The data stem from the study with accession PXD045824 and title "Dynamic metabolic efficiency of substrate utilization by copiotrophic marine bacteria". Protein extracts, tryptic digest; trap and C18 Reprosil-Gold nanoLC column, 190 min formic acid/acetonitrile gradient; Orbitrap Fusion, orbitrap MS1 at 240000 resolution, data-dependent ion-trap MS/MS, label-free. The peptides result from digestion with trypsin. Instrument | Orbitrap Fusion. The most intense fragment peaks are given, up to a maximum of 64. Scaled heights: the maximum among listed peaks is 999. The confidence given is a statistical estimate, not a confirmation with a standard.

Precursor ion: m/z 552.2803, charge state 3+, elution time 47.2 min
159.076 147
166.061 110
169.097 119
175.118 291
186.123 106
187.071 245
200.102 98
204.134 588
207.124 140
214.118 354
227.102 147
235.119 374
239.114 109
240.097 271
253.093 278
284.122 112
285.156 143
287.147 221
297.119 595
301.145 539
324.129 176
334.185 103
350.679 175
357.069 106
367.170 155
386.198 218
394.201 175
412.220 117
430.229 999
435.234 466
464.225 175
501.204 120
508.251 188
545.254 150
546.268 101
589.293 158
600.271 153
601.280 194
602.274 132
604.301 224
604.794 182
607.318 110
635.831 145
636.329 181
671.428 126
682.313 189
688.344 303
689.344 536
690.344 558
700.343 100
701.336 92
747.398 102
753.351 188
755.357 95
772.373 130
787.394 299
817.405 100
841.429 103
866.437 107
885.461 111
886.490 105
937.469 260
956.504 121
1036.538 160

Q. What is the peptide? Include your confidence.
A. {"QQGAPHVALAHDPEGK": 0.99}

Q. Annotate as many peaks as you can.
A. {"y4": 430.229, "b3-NH3": 297.119, "y2": 204.134, "b6-H2O++": 301.145, "int(PH)": 235.119, "int(HD)": 253.093, "b2-NH3": 240.097, "y9": 937.469, "int(EG)": 187.071, "b12-H2O++": 604.301, "b8-H2O++": 386.198, "b6-H2O": 601.280, "y6": 682.313, "y7": 753.351, "b12-NH3++": 604.794, "y12++ iso1": 636.329, "int(AHD)": 324.129, "b7-H2O++": 350.679, "b5-H2O": 464.225, "y10": 1036.538, "b4-H2O": 367.170, "y5": 545.254, "int(EG-CO)": 159.076, "int(PE)": 227.102, "y12++": 635.831, "int(PH-CO)": 207.124, "b6-NH3": 602.274, "b8-NH3": 772.373, "int(AP)": 169.097, "y4-H2O": 412.220, "int(PEG)": 284.122, "b9-NH3": 885.461, "b2-H2O": 239.114, "y8": 866.437, "y2-H2O": 186.123, "int(PHV)": 334.185, "b7-H2O": 700.343, "b7-NH3": 701.336}

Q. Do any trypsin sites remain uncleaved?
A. Zero missed sites.

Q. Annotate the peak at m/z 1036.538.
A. The ion y10 accounts for m/z 1036.538: the last 10 residues (VALAHDPEGK), charge 1+.